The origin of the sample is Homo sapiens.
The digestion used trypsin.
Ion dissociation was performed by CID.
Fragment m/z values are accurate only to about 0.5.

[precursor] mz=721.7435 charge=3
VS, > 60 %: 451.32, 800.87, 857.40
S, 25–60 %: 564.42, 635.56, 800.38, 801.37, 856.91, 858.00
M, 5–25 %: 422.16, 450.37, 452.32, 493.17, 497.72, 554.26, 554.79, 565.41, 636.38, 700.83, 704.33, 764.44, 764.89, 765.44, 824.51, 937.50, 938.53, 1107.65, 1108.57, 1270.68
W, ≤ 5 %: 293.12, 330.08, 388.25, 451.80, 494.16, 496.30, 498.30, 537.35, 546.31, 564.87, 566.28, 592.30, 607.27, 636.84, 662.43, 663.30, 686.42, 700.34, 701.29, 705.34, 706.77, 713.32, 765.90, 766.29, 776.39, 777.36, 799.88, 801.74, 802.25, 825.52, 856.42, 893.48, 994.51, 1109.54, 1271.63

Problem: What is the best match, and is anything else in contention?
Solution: [TMTpro]-GTFDVIGLYEEAIK[TMTpro] - 99%

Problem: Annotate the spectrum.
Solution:
* 451.32 = y1+
* 554.26 = b8++
* 564.42 = y2+
* 592.30 = b3-H2O+
* 635.56 = y3+
* 636.38 = y3+ M+1
* 700.34 = b10++
* 764.44 = y4+
* 764.89 = b11++
* 777.36 = y11++
* 800.87 = b12++
* 824.51 = b5+
* 825.52 = b5+ M+1
* 857.40 = b13++
* 893.48 = y5+
* 937.50 = b6+
* 938.53 = b6+ M+1
* 994.51 = b7+
* 1107.65 = b8+
* 1270.68 = b9+
* 1271.63 = b9+ M+1

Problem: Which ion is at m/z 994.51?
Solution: What appears at m/z 994.51 is b7+, namely the first 7 residues (GTFDVIG), charge 1+.